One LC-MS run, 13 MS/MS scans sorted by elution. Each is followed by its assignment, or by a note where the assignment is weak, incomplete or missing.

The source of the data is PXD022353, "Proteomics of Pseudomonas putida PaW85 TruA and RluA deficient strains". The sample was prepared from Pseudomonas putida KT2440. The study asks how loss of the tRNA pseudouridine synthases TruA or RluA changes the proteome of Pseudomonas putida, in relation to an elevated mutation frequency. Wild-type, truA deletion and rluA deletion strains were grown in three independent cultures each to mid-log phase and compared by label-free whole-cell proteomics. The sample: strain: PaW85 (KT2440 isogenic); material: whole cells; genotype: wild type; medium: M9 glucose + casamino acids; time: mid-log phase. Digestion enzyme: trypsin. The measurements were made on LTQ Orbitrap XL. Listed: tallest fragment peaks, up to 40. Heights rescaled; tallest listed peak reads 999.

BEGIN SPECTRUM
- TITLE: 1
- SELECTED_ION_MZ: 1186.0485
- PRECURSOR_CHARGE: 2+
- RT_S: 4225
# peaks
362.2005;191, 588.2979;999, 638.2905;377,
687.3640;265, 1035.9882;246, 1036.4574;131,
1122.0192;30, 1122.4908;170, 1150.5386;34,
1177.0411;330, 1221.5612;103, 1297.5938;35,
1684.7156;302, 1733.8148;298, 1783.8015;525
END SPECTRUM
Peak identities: 362.2005 = y3 +SQK | 588.2979 = y5 +PE | 687.3640 = y6 +V | 1150.5386 = y10 | 1297.5938 = y11 +F | 1733.8148 = y15 | 1035.9882 = y18²⁺ +HAE | 1122.0192 = y20²⁺ +GD | 638.2905 = b6 | 1221.5612 = b11 | 1684.7156 = b15 | 1783.8015 = b16 +V | 1177.0411 = parent-H2O²⁺
Candidate: KGDHAEPTTHFGYQDVPESQK
Reliability: 90%

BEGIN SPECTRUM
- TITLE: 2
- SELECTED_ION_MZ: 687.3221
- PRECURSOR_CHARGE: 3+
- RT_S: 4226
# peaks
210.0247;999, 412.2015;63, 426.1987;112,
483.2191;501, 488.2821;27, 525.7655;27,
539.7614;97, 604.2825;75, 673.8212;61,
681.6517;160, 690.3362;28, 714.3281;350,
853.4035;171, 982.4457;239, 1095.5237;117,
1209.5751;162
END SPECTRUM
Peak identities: 488.2821 = y4 | 690.3362 = y6 +SD | 853.4035 = y7 +Y | 982.4457 = y8 +E | 1095.5237 = y9 +I | 1209.5751 = y10 +N | 673.8212 = y11²⁺ +H | 714.3281 = b6 | 426.1987 = b7²⁺ +H | 483.2191 = b8²⁺ +N | 539.7614 = b9²⁺ +I | 604.2825 = b10²⁺ +E | 681.6517 = parent-NH3³⁺
Candidate: GRFESHHNIEYSDEALR
Reliability: 90%

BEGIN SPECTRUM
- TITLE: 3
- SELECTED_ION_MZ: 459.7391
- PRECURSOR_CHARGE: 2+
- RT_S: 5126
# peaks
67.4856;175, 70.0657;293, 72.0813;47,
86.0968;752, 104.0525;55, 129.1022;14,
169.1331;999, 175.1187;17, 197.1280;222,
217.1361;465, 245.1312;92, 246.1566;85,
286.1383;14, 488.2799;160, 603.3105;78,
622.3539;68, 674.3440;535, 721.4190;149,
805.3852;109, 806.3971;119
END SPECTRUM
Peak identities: 175.1187 = y1 +R | 246.1566 = y2 +A | 488.2799 = y4 +LE | 603.3105 = y5 +D | 674.3440 = y6 +A | 805.3852 = y7 +M | 245.1312 = b2 +LM | 217.1361 = a2 | 86.0968 = imm L/I | 104.0525 = imm M
Candidate: LMADLEAR
Reliability: 99%

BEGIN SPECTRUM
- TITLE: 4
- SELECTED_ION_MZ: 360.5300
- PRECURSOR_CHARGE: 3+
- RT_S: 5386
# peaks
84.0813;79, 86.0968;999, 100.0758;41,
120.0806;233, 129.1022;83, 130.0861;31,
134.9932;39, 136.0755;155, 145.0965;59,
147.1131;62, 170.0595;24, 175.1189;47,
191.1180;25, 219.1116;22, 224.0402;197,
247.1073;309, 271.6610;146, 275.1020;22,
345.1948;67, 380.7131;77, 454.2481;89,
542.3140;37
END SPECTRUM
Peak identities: 175.1189 = y1 +R | 542.3140 = y5 | 271.6610 = y5²⁺ | 345.1948 = y6²⁺ +F | 380.7131 = y7²⁺ +A | 454.2481 = y8²⁺ +F | 145.0965 = a2 | 120.0806 = imm F
Candidate: ATFAFPGGRR
Reliability: 99%

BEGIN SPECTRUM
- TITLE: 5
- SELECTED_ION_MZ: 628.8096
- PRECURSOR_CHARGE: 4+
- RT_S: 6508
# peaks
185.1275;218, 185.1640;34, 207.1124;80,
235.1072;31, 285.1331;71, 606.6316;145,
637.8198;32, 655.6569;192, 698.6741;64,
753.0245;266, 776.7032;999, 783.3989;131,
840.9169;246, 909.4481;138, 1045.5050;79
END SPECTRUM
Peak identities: 637.8198 = y11²⁺ | 783.3989 = y13²⁺ +YK | 840.9169 = y14²⁺ +D | 909.4481 = y15²⁺ +H | 606.6316 = y15³⁺ | 655.6569 = y16³⁺ +F | 698.6741 = y17³⁺ +E | 753.0245 = y18³⁺ +Y | 776.7032 = y19³⁺ +A | 185.1275 = b2 +AI | 207.1124 = int(AY-CO) | 235.1072 = int(AY) | 285.1331 = int(FH)
Candidate: AIAYEFHDYKTQGIDRDSLNR
Reliability: 90%

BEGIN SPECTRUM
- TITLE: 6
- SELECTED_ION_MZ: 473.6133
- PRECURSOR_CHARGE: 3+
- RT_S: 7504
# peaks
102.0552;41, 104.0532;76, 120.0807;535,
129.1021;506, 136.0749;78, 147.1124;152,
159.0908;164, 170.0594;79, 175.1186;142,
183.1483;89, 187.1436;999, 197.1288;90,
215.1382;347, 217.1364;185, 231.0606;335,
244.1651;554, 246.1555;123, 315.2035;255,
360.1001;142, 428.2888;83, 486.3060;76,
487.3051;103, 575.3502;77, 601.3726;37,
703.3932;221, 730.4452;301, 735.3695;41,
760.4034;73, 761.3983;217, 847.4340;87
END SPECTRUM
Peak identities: 147.1124 = y1 +K | 244.1651 = y2 +P | 315.2035 = y3 +A | 428.2888 = y4 +I | 575.3502 = y5 +F | 215.1382 = b2 +TL | 129.1021 = y1-H2O | 197.1288 = b2-H2O | 187.1436 = a2 | 102.0552 = imm E | 120.0807 = imm F
Candidate: TLKTIEGTFIAPK
Reliability: 99%

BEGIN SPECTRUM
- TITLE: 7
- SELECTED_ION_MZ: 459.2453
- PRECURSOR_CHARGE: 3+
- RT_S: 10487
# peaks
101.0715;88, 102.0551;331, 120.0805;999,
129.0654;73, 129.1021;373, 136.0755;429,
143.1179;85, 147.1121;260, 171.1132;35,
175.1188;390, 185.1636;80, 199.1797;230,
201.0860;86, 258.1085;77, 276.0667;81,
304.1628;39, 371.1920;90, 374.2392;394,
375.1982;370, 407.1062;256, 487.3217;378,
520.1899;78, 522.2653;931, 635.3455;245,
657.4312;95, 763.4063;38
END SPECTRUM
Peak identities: 175.1188 = y1 +R | 304.1628 = y2 +E | 375.1982 = y3 +A | 522.2653 = y4 +F | 635.3455 = y5 +L | 763.4063 = y6 +Q | 199.1797 = a2 | 201.0860 = int(AE) | 258.1085 = int(EQ) | 371.1920 = int(EQL) | 101.0715 = imm Q | 102.0551 = imm E | 120.0805 = imm F
Candidate: ILDAAEQLFAER
Reliability: 99%
Apparently also in the isolation window: C[Carbamidomethyl]DMIAEGIIGAVK/3 at m/z 459.57, with 147.1121 = y1 | 276.0667 = b2 | 374.2392 = y4 | 407.1062 = b3 | 487.3217 = y5 | 520.1899 = b4 | 657.4312 = y7

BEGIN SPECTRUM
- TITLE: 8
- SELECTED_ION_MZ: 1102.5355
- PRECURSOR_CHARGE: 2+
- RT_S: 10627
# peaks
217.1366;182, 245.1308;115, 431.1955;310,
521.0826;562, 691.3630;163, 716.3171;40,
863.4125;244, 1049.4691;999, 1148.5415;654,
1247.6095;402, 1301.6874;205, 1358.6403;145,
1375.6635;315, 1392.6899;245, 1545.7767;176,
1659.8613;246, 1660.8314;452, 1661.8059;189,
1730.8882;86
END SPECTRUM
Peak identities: 691.3630 = y7 | 863.4125 = y9 +GD | 1049.4691 = y11 +GE | 1148.5415 = y12 +V | 1247.6095 = y13 +V | 1375.6635 = y14 +Q | 1545.7767 = y16 +GL | 1660.8314 = y17 +D | 245.1308 = b2 +ML | 431.1955 = b4 +AD | 716.3171 = b7 +IDG | 1358.6403 = y14-NH3 | 217.1366 = a2
Candidate: MLADIDGLQVVGEGDSGESALK
Reliability: 99%

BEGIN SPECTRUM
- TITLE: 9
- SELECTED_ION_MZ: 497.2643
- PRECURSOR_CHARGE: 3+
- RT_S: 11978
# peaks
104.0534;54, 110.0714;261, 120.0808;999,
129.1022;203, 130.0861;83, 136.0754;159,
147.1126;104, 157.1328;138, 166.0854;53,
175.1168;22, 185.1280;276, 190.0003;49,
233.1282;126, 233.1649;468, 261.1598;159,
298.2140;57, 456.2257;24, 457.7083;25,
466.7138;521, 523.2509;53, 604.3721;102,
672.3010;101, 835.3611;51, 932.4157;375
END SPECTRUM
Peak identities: 175.1168 = y1 +R | 456.2257 = y4 +SHG | 672.3010 = y6 +TD | 835.3611 = y7 +Y | 932.4157 = y8 +P | 466.7138 = y8²⁺ | 523.2509 = y9²⁺ +L | 261.1598 = b2 +FL | 457.7083 = y8-H2O²⁺ | 233.1649 = a2 | 157.1328 = int(LA-CO) | 185.1280 = int(LA) | 110.0714 = imm H | 120.0808 = imm F | 136.0754 = imm Y
Candidate: FLALLPYTDSHGR
Reliability: 99%

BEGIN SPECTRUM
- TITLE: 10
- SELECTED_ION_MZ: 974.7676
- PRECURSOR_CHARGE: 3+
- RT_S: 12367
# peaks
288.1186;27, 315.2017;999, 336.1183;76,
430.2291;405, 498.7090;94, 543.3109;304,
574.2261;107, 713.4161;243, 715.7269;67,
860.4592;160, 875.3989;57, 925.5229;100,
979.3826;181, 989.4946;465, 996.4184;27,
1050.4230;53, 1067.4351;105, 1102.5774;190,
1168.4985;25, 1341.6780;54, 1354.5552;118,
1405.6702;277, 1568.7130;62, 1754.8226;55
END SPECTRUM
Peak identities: 315.2017 = y3 +PAK | 430.2291 = y4 +D | 543.3109 = y5 +L | 713.4161 = y7 +GI | 860.4592 = y8 +M[Oxidation] | 989.4946 = y9 +E | 1102.5774 = y10 +I | 1405.6702 = y13 +GDM | 1568.7130 = y14 +Y | 996.4184 = b10 | 1067.4351 = b11 +A | 1168.4985 = b12 +T | 1354.5552 = b14 +GE | 574.2261 = b6-NH3 | 979.3826 = b10-NH3 | 1050.4230 = b11-NH3 | 288.1186 = int(TGE) | 336.1183 = int(YGD)
Candidate: QGSGNFGYNAATGEYGDMIEM[Oxidation]GILDPAK
Reliability: 90%

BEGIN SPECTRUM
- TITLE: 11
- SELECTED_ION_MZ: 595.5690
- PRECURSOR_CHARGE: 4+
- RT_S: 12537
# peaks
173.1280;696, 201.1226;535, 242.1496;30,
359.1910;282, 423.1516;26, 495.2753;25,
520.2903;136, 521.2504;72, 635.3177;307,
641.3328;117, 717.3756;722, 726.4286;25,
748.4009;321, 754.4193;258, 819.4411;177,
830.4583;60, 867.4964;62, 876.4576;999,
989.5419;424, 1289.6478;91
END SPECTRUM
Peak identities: 521.2504 = y5 | 717.3756 = y7 +PV | 359.1910 = y7²⁺ | 830.4583 = y8 +L | 641.3328 = b5 | 754.4193 = b6 +L | 867.4964 = b7 +L | 1289.6478 = b11 | 423.1516 = int(GSYD)
Candidate: LRQENLLGSYDLFLPVGDTTK
Reliability: 90%
Apparently also in the isolation window: SLLGALDMTLR/2 at m/z 595.34, with 201.1226 = b2 | 520.2903 = y4 | 635.3177 = y5 | 748.4009 = y6 | 819.4411 = y7 | 876.4576 = y8 | 989.5419 = y9

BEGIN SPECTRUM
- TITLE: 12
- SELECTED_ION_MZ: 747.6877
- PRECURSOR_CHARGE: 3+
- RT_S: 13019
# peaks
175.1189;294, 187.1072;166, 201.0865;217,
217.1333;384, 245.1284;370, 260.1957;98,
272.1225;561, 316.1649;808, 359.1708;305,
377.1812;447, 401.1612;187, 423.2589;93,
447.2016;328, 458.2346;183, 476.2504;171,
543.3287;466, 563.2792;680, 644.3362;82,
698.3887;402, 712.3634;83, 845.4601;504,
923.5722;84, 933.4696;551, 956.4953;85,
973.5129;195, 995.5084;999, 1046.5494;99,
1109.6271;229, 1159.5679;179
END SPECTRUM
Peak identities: 260.1957 = y2 +LK | 423.2589 = y3 +Y | 698.3887 = y5 +FQ | 845.4601 = y6 +F | 973.5129 = y7 +Q | 1159.5679 = y9 +GE | 377.1812 = b3 +FTQ | 476.2504 = b4 +V | 956.4953 = y7-NH3 | 359.1708 = b3-H2O | 458.2346 = b4-H2O
Candidate: FTQVQGFNC[Carbamidomethyl]GEQFFQYLK
Reliability: 90%
Apparently also in the isolation window: AEALGEGPILPWLK/2 at m/z 747.42, with 201.0865 = b2 | 272.1225 = b3 | 543.3287 = y4 | 923.5722 = y8 | 1109.6271 = y10

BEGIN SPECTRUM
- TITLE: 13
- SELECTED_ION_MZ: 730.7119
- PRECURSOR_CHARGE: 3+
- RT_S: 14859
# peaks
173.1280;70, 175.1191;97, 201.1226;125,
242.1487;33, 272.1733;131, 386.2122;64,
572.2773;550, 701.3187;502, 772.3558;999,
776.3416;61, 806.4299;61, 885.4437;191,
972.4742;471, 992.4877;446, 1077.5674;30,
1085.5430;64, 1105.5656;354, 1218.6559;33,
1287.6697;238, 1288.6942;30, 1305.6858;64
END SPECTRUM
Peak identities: 175.1191 = y1 +R | 272.1733 = y2 +P | 386.2122 = y3 +N | 572.2773 = y5 +GE | 701.3187 = y6 +E | 772.3558 = y7 +A | 885.4437 = y8 +I | 972.4742 = y9 +S | 1085.5430 = y10 +L | 806.4299 = b6 | 992.4877 = b8 +EG | 1105.5656 = b9 +L | 1218.6559 = b10 +L | 1305.6858 = b11 +S | 1287.6697 = b11-H2O | 173.1280 = int(LS-CO) | 201.1226 = int(LS)
Candidate: YREMLLEGLLSIAEGENPR
Reliability: 70%
Could also be: YREMLLEGILSIAEGENPR, 25%
I/L variants: identical fragment masses.